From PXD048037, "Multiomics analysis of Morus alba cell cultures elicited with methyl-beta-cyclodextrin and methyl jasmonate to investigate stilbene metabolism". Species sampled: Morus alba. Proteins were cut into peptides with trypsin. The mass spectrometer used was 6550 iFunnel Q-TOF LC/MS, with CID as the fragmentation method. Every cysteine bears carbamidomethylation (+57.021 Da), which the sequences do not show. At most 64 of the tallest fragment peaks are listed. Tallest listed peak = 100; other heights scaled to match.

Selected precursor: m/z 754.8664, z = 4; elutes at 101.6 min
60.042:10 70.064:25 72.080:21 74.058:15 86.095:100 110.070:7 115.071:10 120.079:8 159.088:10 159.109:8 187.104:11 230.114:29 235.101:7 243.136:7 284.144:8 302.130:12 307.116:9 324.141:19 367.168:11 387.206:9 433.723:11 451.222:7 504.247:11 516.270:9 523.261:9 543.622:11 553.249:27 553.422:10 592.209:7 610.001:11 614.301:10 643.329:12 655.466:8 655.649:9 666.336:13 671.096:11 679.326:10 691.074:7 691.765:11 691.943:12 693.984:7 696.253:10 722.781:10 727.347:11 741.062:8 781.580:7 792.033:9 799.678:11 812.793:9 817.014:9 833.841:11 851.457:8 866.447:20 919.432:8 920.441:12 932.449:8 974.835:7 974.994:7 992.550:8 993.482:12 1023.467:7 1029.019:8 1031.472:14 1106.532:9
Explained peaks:
86.095 imm L/I
230.114 y2
553.249 y4
70.064 imm P
72.080 imm V
866.447 y7
324.141 internal WH
1031.472 b19-18^2
666.336 y5
643.329 b6
920.441 y8-17
302.130 b3
187.104 b2
433.723 y7^2
504.247 y9-17^2
367.168 y3
159.088 imm W
792.033 y21^3
120.079 imm F
932.449 b17^2
159.109 a2
919.432 b8
110.070 imm H
Proposed peptides:
#1 VSDVELEFLTGSDKIDDESALSLWHPN (90%)
Mass error: +0.5 ppm
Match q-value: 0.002
Protein: fructokinase (L484_003616, W9RP12)
Position in protein: 204-230
Termini: one end was not made by the enzyme